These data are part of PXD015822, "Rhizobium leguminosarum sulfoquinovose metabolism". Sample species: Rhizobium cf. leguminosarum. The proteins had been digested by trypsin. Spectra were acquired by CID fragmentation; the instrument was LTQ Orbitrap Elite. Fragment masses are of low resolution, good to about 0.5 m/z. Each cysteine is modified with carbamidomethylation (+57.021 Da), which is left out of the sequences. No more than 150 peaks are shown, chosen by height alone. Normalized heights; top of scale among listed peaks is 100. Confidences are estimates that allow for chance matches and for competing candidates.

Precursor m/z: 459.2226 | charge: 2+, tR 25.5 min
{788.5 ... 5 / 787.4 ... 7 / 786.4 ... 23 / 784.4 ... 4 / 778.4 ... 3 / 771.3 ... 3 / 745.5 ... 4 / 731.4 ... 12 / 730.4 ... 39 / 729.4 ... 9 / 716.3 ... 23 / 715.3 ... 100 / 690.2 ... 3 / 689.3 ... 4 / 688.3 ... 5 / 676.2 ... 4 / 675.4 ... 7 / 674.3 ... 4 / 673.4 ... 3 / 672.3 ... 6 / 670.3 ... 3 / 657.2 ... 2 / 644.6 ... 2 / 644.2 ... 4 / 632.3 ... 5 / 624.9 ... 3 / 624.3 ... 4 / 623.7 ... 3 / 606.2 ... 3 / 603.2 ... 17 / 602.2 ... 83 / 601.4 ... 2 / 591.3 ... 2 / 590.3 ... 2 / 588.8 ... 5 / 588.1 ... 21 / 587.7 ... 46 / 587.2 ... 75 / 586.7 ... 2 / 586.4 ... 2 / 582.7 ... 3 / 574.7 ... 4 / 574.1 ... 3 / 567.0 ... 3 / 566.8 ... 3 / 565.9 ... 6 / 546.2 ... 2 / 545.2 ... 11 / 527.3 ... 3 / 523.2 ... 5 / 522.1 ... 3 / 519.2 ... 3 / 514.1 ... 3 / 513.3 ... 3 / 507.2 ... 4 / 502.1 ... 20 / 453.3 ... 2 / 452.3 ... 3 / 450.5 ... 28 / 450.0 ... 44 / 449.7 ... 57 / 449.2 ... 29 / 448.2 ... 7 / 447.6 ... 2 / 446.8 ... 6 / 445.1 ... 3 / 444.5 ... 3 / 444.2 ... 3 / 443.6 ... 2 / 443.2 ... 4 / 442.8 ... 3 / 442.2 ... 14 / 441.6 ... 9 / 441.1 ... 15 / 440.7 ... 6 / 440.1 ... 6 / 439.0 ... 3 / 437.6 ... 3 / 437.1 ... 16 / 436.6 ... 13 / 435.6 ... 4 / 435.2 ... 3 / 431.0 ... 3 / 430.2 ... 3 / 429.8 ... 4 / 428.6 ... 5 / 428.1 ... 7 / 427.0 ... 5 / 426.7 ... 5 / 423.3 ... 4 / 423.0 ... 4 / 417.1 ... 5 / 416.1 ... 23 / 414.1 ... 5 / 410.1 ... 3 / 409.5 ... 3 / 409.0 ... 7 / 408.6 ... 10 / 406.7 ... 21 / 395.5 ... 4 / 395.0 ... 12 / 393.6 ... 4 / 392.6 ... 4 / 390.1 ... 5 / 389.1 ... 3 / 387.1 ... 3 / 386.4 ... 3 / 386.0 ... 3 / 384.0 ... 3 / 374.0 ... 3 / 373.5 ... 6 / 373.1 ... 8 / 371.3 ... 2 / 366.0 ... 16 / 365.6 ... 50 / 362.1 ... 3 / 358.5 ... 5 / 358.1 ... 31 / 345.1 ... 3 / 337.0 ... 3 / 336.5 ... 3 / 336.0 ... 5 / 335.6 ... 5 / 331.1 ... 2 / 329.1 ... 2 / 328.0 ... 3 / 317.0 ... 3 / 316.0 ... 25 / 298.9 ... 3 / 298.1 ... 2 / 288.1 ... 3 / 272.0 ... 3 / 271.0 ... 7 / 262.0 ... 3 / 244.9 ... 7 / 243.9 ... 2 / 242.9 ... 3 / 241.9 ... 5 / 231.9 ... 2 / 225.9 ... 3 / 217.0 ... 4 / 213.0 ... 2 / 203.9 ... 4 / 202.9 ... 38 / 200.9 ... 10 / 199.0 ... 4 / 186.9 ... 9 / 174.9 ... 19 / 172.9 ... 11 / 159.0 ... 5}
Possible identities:
1) MAIGEPGDK (0.99)
Chemical formula: C38H64N10O14S | Precursor mass error: -1.9 ppm | Share of listed intensity explained: 35% | Bonds covered: 6 of 8 | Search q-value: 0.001 | Measured neutral mass: 916.431 Da
Peak identities:
m/z 416.1: y4
m/z 545.2: y5
m/z 602.2: y6
m/z 715.3: y7
m/z 358.1: y7++
m/z 786.4: y8
m/z 202.9: b2
m/z 316.0: b3
m/z 373.1: b4
m/z 502.1: b5
m/z 771.3: b8
m/z 298.1: b3-H2O
m/z 174.9: a2
m/z 288.1: a3
m/z 450.0: p-H2O++
m/z 417.1: y4 M+1
m/z 546.2: y5 M+1
m/z 603.2: y6 M+1
m/z 716.3: y7 M+1
m/z 787.4: y8 M+1